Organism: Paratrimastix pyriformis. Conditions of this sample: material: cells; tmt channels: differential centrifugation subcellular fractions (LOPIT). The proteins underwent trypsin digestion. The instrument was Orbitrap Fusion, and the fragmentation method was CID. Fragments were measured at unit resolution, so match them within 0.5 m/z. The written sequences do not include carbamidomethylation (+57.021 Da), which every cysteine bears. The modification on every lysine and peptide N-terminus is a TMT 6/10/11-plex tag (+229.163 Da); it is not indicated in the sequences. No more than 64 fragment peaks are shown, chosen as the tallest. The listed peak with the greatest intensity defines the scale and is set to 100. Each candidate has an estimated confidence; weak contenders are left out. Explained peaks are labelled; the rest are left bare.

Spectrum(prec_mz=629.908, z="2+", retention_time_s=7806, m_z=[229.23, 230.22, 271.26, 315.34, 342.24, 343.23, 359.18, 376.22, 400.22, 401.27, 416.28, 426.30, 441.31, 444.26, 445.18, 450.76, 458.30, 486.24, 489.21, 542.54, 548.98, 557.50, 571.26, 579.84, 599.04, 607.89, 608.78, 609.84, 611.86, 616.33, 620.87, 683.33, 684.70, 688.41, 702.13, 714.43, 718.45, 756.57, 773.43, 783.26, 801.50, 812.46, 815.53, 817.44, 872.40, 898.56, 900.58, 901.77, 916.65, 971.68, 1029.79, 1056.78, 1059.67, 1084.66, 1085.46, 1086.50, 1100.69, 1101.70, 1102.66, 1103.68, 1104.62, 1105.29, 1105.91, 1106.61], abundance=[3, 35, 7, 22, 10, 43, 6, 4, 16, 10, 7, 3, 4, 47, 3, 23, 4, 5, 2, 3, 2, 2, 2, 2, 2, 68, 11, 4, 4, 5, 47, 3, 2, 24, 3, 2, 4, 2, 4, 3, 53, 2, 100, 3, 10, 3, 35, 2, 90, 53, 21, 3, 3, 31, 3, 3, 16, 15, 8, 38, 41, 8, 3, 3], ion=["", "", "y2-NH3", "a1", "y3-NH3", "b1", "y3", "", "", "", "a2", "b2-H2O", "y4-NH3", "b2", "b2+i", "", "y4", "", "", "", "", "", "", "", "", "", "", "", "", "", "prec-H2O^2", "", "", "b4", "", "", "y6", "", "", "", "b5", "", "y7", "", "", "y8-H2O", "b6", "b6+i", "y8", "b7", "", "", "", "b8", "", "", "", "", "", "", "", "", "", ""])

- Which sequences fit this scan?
  1. LTPFLVAIR (99%)

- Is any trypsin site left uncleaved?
  No, none.

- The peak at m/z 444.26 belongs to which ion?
  Peak m/z 444.26 -> b2: the first 2 residues (LT), charge 1+.

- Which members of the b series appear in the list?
  b1, b2, b4, b5, b6, b7 and b8.